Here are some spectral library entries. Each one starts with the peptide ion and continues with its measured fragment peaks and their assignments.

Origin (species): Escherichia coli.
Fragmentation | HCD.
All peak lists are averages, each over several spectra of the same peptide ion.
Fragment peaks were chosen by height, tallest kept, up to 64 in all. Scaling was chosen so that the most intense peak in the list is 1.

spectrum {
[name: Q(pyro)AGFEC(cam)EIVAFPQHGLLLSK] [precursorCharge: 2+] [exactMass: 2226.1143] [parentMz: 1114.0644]
#,Product m/z,Abund,Annotation
1,101.071,0.073,imm(Q)
2,110.071,0.043,imm(H)
3,110.289,0.032,
4,120.081,0.525,imm(F)
5,129.102,0.171,y1-H2O
6,130.086,0.035,y1-NH3
7,136.075,0.072,
8,147.113,0.151,y1
9,177.102,0.138,
10,201.123,0.033,internal LS
11,214.118,0.041,
12,215.139,0.030,internal EI-CO
13,226.117,0.039,internal PQ
14,234.144,0.189,y2
15,243.134,0.077,internal EI
16,272.068,0.089,
17,277.117,0.116,internal FE
18,313.186,0.077,
19,334.139,0.189,internal GFE
20,347.228,0.109,y3
21,359.171,0.458,a4
22,375.168,0.094,
23,387.166,0.659,b4
24,401.112,0.100,internal EC(cam)E-H2O
25,403.164,0.268,internal C(cam)EI
26,419.123,0.140,internal EC(cam)E
27,421.252,0.032,internal HGLL
28,460.311,0.094,y4
29,502.228,0.029,internal C(cam)EIV
30,516.208,1.000,b5
31,532.211,0.034,internal EC(cam)EI
32,533.227,0.158,
33,573.397,0.030,y5
34,585.230,0.118,
35,623.215,0.044,
36,630.416,0.189,y6
37,646.368,0.176,internal PQHGLL
38,658.224,0.037,b6-H2O
39,676.243,0.196,b6
40,714.272,0.273,
41,751.385,0.032,
42,759.450,0.173,
43,767.477,0.226,y7
44,787.267,0.038,b7-H2O
45,805.282,0.445,b7
46,846.482,0.078,
47,864.472,0.106,
48,878.506,0.030,y8-NH3
49,900.343,0.032,
50,907.525,0.030,
51,918.362,0.317,b8
52,974.575,0.035,y9-H2O
53,977.547,0.072,
54,992.588,0.953,y9
55,1017.431,0.140,b9
56,1139.656,0.407,y10
57,1210.691,0.485,y11
58,1212.687,0.038,
59,1309.766,0.441,y12
60,1394.677,0.030,
61,1422.854,0.127,y13
62,1423.834,0.079,y13 M+1
63,1465.729,0.029,
64,1551.885,0.036,y14
}
Estimated probability: 99%

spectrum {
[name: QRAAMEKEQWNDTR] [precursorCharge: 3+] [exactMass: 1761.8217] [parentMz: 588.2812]
#,Product m/z,Abund,Annotation
1,101.071,0.141,a1
2,102.055,0.170,imm(E)
3,102.584,0.090,
4,104.053,0.123,imm(M)
5,104.698,0.108,
6,110.071,0.184,
7,112.130,0.102,
8,112.588,0.103,
9,116.948,0.100,
10,126.055,0.126,
11,129.102,0.672,
12,130.086,0.086,
13,136.075,0.172,
14,138.055,0.197,
15,147.113,0.134,
16,167.082,0.111,
17,168.066,0.126,
18,175.119,0.296,y1
19,178.053,0.146,
20,210.025,0.225,
21,215.941,0.198,
22,215.971,0.442,
23,217.251,0.151,
24,235.290,0.111,
25,259.469,0.103,
26,267.115,0.228,
27,276.167,1.000,y2
28,303.417,0.414,
29,303.461,0.229,
30,364.234,0.139,
31,472.735,0.136,b8++
32,505.227,0.133,
33,527.210,0.108,
34,536.320,0.108,
35,558.285,0.107,b5
36,569.329,0.212,
37,570.284,0.302,
38,576.930,0.121,
39,579.282,0.089,
40,582.612,0.394,p-NH3+++
41,582.933,0.173,
42,607.354,0.148,
43,687.323,0.290,b6
44,691.311,0.272,y5
45,735.830,0.185,b12-NH3++
46,744.338,0.318,b12++
47,813.395,0.131,
48,815.415,0.161,b7
49,819.372,0.241,y6
50,881.372,0.262,
51,900.425,0.124,
}
Estimated probability: 99%

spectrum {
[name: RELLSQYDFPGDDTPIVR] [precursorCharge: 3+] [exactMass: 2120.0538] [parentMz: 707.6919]
#,Product m/z,Abund,Annotation
1,147.113,0.034,
2,159.076,0.161,
3,169.133,0.024,
4,175.119,0.139,y1
5,185.128,0.025,
6,185.165,0.130,
7,186.087,0.027,
8,197.128,0.028,
9,201.123,0.034,
10,212.103,0.058,
11,213.160,0.107,
12,214.119,0.027,
13,215.139,0.058,
14,216.098,0.032,
15,225.124,0.023,
16,227.139,0.146,
17,228.139,0.026,
18,242.150,0.067,
19,243.133,0.029,
20,244.165,0.037,
21,254.150,0.043,
22,272.160,1.000,
23,274.189,0.032,y2
24,279.098,0.023,
25,325.187,0.025,
26,326.170,0.027,
27,341.219,0.026,
28,343.196,0.023,
29,343.234,0.167,
30,353.218,0.067,
31,371.228,0.492,
32,385.244,0.035,
33,402.245,0.077,
34,456.254,0.041,
35,456.319,0.026,
36,484.316,0.109,a4
37,485.252,0.105,y9++
38,512.319,0.038,b4
39,513.302,0.038,
40,516.289,0.138,
41,535.789,0.033,
42,585.370,0.056,y5
43,587.325,0.313,
44,700.409,0.239,
45,727.409,0.054,b6
46,784.436,0.025,
47,801.457,0.428,
48,872.446,0.071,y8
49,874.446,0.037,
50,911.499,0.060,
51,912.498,0.127,
52,929.516,0.538,
53,930.518,0.568,
54,969.498,0.141,y9
55,1005.501,0.181,b8
56,1007.526,0.027,
57,1024.585,0.034,
58,1025.581,0.068,
59,1042.600,0.488,
60,1043.602,0.672,
61,1070.569,0.050,
62,1141.666,0.097,
63,1142.671,0.147,
64,1152.565,0.045,b9
}
Estimated probability: 99%

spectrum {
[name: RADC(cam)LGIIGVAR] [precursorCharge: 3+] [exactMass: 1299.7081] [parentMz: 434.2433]
#,Product m/z,Abund,Annotation
1,104.053,0.059,
2,110.072,0.099,
3,112.087,0.032,imm(R-NH3)
4,114.066,0.036,
5,115.087,0.053,
6,116.017,0.064,
7,120.081,0.094,
8,124.516,0.044,
9,124.535,0.043,
10,124.561,0.072,
11,124.568,0.045,
12,129.102,0.119,internal GV-CO
13,130.086,0.065,
14,136.076,0.480,
15,141.102,0.032,
16,143.118,0.295,
17,147.113,0.158,
18,153.066,0.032,
19,157.097,0.036,internal GV
20,158.092,0.070,y1-NH3
21,159.091,0.043,
22,165.055,0.045,
23,171.076,0.385,
24,175.119,0.354,y1
25,182.081,0.074,
26,183.113,0.030,
27,187.144,0.052,
28,199.180,0.044,
29,200.139,0.122,
30,201.123,0.035,
31,215.139,0.035,
32,219.079,0.349,
33,221.075,0.034,
34,228.134,0.031,internal GVA
35,229.129,0.131,y2-NH3
36,246.156,0.063,y2
37,247.074,0.078,
38,257.160,0.031,
39,260.197,0.032,
40,274.187,0.043,
41,301.772,0.039,
42,301.792,0.056,
43,330.111,0.034,
44,343.172,0.167,b3
45,345.224,0.099,y3
46,360.198,0.071,
47,385.219,0.051,y4-NH3
48,402.245,1.000,y4
49,405.227,0.131,
50,412.194,0.068,
51,503.202,0.395,b4
52,515.329,0.625,y5
53,518.312,0.091,
54,519.314,0.118,
55,588.292,0.054,a5
56,616.287,0.060,b5
57,619.359,0.152,
58,620.362,0.330,
59,628.413,0.088,y6
60,645.313,0.070,a6
61,673.308,0.721,b6
62,685.435,0.153,y7
63,758.397,0.239,a7
64,786.392,0.304,b7
}
Estimated probability: 99%